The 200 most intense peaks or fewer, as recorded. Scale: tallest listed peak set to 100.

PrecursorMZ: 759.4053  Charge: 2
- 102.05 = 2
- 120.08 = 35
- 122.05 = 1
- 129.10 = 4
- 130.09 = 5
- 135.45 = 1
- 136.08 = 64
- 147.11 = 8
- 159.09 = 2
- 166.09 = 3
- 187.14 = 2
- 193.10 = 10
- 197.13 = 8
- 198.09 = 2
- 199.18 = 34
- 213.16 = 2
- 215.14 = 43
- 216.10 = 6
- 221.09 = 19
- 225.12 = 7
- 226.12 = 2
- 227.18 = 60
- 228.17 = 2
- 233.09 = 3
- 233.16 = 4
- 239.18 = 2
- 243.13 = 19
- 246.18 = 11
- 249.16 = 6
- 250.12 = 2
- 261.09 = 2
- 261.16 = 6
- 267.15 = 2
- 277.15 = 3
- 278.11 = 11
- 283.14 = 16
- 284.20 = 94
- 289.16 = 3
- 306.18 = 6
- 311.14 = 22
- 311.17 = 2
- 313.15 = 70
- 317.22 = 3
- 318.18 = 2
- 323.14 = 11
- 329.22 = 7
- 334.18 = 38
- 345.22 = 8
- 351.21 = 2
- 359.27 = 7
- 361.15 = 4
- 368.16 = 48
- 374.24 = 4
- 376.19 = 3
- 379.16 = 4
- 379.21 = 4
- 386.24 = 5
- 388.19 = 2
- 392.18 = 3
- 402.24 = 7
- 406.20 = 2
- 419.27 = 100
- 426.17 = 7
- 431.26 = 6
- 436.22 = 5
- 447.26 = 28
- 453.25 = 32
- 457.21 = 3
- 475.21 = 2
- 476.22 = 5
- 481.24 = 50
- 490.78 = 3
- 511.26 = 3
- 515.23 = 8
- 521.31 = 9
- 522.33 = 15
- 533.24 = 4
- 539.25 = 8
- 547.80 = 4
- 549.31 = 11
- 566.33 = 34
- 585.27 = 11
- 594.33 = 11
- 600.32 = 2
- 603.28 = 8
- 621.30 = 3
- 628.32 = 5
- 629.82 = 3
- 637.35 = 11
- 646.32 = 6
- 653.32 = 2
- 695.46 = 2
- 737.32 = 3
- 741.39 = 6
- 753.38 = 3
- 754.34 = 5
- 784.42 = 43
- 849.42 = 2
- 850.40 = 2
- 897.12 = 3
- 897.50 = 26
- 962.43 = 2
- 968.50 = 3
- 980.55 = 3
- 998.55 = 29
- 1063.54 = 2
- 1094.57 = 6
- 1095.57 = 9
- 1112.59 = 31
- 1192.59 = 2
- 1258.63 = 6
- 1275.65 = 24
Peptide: ELYNTLFDYIVK
Posterior probability: 0.90
Modifications: none
Elemental formula: C73H108N14O21
Precursor error: +9.7 ppm
Bonds covered: 10 of 11
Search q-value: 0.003
Order taken from the database: E1-L2
Peak assignments: 102.05 is a1+, 120.08 is imm F, 129.10 is y1-H2O+, 130.09 is y1-NH3+, 136.08 is imm Y, 147.11 is y1+, 215.14 is a2+, 225.12 is b2-H2O+, 228.17 is y2-H2O+, 243.13 is b2+, 246.18 is y2+, 359.27 is y3+, 361.15 is internal-YNT-H2O, 376.19 is internal-LFD, 379.16 is internal-YNT, 388.19 is b3-H2O+, 392.18 is internal-DYI, 406.20 is b3+, 426.17 is internal-FDY, 490.78 is y8-H2O++, 522.33 is y4+, 539.25 is internal-LFDY, 547.80 is y9-H2O++, 603.28 is b5-H2O+, 621.30 is b5+, 629.82 is y10-NH3++, 637.35 is y5+, 784.42 is y6+, 897.50 is y7+, 980.55 is y8-H2O+, 998.55 is y8+, 1094.57 is y9-H2O+, 1095.57 is y9-NH3+, 1112.59 is y9+, 1258.63 is y10-NH3+, 1275.65 is y10+

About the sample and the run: Taxonomy: Toxoplasma gondii ME49. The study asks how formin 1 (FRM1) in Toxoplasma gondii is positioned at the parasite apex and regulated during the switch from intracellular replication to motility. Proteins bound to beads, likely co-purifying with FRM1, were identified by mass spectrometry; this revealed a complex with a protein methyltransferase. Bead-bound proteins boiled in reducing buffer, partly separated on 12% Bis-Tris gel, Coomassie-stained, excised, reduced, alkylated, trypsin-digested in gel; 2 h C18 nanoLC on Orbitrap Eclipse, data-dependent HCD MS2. Conditions of this sample: strain: ME49; extract: in-gel tryptic digest. The sample was digested using trypsin. The instrument was Orbitrap Eclipse.